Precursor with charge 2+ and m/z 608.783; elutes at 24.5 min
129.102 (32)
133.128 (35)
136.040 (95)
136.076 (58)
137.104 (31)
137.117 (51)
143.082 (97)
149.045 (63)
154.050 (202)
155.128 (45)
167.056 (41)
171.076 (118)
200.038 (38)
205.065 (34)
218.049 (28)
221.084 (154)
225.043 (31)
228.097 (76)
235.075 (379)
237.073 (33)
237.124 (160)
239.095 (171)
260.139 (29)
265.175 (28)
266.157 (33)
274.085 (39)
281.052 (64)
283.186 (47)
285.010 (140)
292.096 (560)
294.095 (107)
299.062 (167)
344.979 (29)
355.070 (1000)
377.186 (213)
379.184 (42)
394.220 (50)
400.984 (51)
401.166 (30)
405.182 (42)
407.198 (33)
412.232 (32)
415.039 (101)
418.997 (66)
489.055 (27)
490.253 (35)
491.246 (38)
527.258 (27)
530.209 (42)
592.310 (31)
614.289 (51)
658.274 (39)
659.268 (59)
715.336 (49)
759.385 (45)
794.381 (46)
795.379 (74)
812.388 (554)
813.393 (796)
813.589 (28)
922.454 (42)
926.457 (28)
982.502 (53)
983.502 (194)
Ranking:
1. SM[Oxidation]GLPTSDEQK[Label:13C(6)15N(2)] (confidence 99%)
Molecular formula: C42[13C]6H81N11[15N]2O21S
Calculated monoisotopic mass: 1215.5533 Da
Share of listed intensity explained: 37%
Cleavages seen: 9 of 10
Protein match: Nuclear migration protein nudC (NUDC, Q9Y266)
Order not fixed by the main ion series: S1-M2
Fragment annotation: y1-H2O at 137.117 | y1 at 155.128 | b2-CH4SO at 171.076 | b3-CH4SO at 228.097 | b2 at 235.075 | y2-H2O at 265.175 | y2-NH3 at 266.157 | b3-H2O at 274.085 | y2 at 283.186 | b3 at 292.096 | a4 at 377.186 | y3-H2O at 394.220 | int(PTSD) at 401.166 | b4 at 405.182 | y3 at 412.232 | y4 at 527.258 | int(PTSDE) at 530.209 | y5 at 614.289 | int(PTSDEQ) at 658.274 | y6 at 715.336 | y7-H2O at 794.381 | y7 at 812.388 | y9 at 982.502

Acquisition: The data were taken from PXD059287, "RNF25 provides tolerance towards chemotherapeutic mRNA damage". Material from Homo sapiens was analysed. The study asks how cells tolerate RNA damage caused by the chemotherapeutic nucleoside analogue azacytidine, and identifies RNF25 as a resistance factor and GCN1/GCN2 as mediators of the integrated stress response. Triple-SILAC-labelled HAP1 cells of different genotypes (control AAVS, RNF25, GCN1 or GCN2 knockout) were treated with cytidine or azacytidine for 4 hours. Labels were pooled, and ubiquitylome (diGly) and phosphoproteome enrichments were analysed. The sample: strain: HAP1; material: cells; dose: 5 µM; time: 4 hours; extract: diGly (ubiquitin remnant) peptide enrichment. Protease for the digest: trypsin. Peptides were fragmented with HCD and the spectra were recorded on Q Exactive Plus.